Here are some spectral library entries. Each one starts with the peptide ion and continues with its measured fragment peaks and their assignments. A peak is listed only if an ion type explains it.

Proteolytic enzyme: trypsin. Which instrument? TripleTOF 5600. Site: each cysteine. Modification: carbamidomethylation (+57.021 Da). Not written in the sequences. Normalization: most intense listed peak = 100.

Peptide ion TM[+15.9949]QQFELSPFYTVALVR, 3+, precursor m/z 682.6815
120.08, 9 (immonium F)
136.07, 8 (immonium Y)
201.12, 10 (internal LS)
217.13, 25 (internal PF-CO)
245.13, 20 (internal PF)
387.27, 9 (y3)
408.19, 8 (internal PFY)
458.31, 41 (y4)
533.30, 28 (y9++)
557.37, 32 (y5)
652.28, 19 (b5)
658.42, 56 (y6)
763.30, 12 (b6-H2O)
781.32, 32 (b6)
803.48, 9 (y7-H2O)
821.48, 98 (y7)
963.41, 23 (b8-H2O)
968.55, 42 (y8)
981.42, 21 (b8)
1047.59, 9 (y9-H2O)
1065.61, 100 (y9)
1152.64, 27 (y10)
Match confidence: 0.99